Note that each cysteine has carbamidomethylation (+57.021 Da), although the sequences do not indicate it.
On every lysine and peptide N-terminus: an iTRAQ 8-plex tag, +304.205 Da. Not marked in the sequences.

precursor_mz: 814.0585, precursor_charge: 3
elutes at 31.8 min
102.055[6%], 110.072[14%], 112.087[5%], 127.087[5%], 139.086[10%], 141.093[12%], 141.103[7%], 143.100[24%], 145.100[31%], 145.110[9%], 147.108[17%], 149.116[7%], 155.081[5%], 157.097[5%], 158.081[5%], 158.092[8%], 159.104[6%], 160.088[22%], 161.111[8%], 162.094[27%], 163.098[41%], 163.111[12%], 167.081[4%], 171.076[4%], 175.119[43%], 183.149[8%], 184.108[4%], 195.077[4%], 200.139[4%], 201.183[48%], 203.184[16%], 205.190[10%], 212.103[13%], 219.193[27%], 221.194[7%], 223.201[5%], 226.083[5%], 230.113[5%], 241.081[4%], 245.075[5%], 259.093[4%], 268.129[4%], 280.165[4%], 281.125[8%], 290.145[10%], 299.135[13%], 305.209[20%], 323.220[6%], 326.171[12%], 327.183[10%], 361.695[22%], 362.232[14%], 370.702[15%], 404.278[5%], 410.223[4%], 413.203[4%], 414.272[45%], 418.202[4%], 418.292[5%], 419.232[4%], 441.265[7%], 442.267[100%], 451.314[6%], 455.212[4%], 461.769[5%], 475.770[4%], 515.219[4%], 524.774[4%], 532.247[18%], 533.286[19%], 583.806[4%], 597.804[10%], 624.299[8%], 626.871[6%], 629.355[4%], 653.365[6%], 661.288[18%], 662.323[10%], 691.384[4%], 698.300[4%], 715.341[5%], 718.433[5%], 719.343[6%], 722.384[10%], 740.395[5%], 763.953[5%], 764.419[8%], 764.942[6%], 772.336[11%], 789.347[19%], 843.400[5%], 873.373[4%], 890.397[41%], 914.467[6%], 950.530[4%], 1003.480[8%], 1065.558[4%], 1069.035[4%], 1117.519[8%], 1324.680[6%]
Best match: HPNSPLDEENLTQENQDR
Probability correct: 99%
PTMs: only the fixed ones
Elemental formula: C93[13C]7H158N31[15N]O39
Calculated monoisotopic mass: 2439.1569 Da
Precursor mass error: -1.3 ppm
Explained intensity: 53%
Cleavages seen: 16 of 17
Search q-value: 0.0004
Taxon: Homo sapiens
Precursor neutral mass: 2439.154 Da
Ions assigned:
mz,ion
102.06,Imm-E
110.07,Imm-H
112.09,Imm-R-NH3
158.09,y_1-NH3
175.12,y_1
184.11,internal PN-CO
212.10,internal PN
230.11,internal TQ
241.08,internal EE-H2O
245.08,internal DE
259.09,internal EE
281.13,internal PNS-H2O
290.15,y_2
299.14,internal PNS
305.21,whole tag
326.17,internal PLD
327.18,b_3^2+
361.70,b_4-H2O^2+
370.70,b_4^2+
410.22,b_5-H2O^2+
413.20,internal SPLD
414.27,a_1
418.20,y_3
419.23,b_5^2+
442.27,b_1
455.21,internal PLDE
475.77,b_6^2+
515.22,y_4-NH3
524.77,b_7-NH3^2+
532.25,y_4
533.29,b_7^2+
597.80,b_8^2+
624.30,internal PNSPLD
653.37,b_3
661.29,y_5
662.32,b_9^2+
698.30,internal PLDEEN
719.34,b_10^2+
722.38,b_4-H2O
740.40,b_4
789.35,y_6
873.37,y_7-NH3
890.40,y_7
950.53,b_6
1003.48,y_8
1065.56,b_7
1117.52,y_9

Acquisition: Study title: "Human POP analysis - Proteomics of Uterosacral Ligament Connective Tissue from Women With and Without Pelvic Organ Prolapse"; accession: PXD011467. Source species: Homo sapiens. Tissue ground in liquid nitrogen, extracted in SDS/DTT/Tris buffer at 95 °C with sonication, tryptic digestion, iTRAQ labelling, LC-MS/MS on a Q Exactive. Experimental condition: material: uterosacral ligament connective tissue. Protease used: trypsin. Data were collected on Q Exactive.